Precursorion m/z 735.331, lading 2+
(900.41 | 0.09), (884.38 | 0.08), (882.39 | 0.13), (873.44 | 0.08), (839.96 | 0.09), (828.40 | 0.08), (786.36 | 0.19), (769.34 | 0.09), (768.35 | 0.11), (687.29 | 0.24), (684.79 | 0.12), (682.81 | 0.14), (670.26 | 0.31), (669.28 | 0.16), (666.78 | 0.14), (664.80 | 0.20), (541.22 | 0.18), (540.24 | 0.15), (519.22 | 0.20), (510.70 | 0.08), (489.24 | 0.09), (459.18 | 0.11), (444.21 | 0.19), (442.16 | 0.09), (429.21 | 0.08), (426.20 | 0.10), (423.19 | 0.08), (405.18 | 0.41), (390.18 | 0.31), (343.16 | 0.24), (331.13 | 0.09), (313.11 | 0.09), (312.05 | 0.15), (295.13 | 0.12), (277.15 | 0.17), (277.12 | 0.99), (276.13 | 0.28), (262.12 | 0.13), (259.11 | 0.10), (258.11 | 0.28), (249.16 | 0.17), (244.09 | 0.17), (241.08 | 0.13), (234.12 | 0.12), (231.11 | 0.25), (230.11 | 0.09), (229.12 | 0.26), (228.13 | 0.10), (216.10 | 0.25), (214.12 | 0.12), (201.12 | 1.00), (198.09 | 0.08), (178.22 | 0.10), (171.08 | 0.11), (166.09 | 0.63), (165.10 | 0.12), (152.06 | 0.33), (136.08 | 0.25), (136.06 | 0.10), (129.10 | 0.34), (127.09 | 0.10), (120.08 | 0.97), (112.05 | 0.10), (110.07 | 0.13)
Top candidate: DINTDGAVNFQEF (confident)
Modifications: none | Elemental formula: C64H92N16O24 | Calculated monoisotopic mass: 1468.6470 Da | Share of listed intensity explained: 68% | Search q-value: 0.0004 | Protein: Protein S100-A8 (S100A8, P05109) | Location: 59-71 | Organism: Homo sapiens
Ions assigned: Imm-F = 120.08; y1 = 166.09; internal NT-H2O = 198.09; a2 = 201.12; internal VN = 214.12; internal NT = 216.10; internal IN = 228.13; b2 = 229.12; internal QE-CO = 230.11; internal NF-CO = 234.12; internal DGA = 244.09; internal QE = 258.11; internal NF = 262.12; internal FQ = 276.13; y2-H2O = 277.12; y2 = 295.13; internal NTD-H2O = 313.11; internal NTD = 331.13; b3 = 343.16; internal NFQ = 390.18; y3-H2O = 405.18; y3 = 423.19; b4-H2O = 426.20; b4 = 444.21; internal VNFQ = 489.24; internal NFQE = 519.22; b5-H2O = 541.22; b7-H2O = 669.28; b7-NH3 = 670.26; b7 = 687.29; b8-H2O = 768.35; b8-NH3 = 769.34; b8 = 786.36; b9-H2O = 882.39

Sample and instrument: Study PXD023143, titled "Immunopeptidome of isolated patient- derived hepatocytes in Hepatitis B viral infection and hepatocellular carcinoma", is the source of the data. Material from Homo sapiens was analysed. The sample: extract: HLA-I bound peptides (immunoprecipitation). Measurement was carried out with no protease digestion. MS/MS on Orbitrap Fusion Lumos, fragmentation by HCD.